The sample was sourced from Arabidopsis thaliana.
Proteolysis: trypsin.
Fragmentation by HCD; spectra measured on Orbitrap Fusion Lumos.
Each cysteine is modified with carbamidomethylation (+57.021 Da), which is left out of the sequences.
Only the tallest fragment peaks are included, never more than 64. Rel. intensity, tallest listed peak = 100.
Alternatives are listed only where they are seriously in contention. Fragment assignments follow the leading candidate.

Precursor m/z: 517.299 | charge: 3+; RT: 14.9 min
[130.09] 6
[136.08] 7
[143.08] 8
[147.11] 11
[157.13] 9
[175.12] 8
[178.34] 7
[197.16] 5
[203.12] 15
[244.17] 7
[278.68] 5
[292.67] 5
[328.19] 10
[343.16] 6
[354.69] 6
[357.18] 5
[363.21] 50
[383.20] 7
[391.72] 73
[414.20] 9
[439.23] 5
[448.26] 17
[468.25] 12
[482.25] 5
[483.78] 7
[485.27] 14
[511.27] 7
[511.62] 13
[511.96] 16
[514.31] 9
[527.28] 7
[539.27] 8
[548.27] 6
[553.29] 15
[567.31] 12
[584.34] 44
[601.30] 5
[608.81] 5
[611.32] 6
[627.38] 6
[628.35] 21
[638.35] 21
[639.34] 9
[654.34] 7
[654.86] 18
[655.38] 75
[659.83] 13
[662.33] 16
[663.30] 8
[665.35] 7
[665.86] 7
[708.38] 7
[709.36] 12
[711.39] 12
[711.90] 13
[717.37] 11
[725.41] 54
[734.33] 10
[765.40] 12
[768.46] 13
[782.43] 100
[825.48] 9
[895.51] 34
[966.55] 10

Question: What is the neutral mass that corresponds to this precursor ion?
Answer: M = (m/z − 1.00728) × 3 = 1548.875 Da.

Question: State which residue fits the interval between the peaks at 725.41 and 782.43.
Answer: The gap is 57.02, which matches glycine (G), residue mass 57.02.

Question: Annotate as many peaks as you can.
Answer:
y1	147.11
y2	244.17
y4	514.31
y5	628.35
y6	725.41
y6 2+	363.21
y7	782.43
y7 2+	391.72
y8	895.51
y8 2+	448.26
y9	966.55
y9 2+	483.78
y12 2+	654.86
y13 2+	711.39
b4	485.27
b5	584.34
b5 2+	292.67
b6	655.38
b6 2+	328.19
b7	768.46
b8	825.48
y1-NH3	130.09
y5-NH3	611.32
y6-NH3	708.38
y6-NH3 2+	354.69
y7-NH3	765.40
y7-NH3 2+	383.20
b4-NH3	468.25
b5-NH3	567.31
b6-NH3	638.35
a6	627.38
precursor-NH3 3+	511.62
int. ENV	343.16
int. IEN	357.18
int. ENVA	414.20
precursor-NH3 3+ iso1	511.96
y13 2+ iso1	711.90

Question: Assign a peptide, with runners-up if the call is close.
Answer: KIENVAIGPNNRPK
Confidence: confident, 99%
Alternative assignments: n/a

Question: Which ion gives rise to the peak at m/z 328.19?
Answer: mz=328.19; ion=b6 2+; description=the first 6 residues (KIENVA), charge 2+

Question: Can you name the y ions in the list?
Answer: y1, y2, y4, y5, y6, y7, y8, y9, y12 and y13.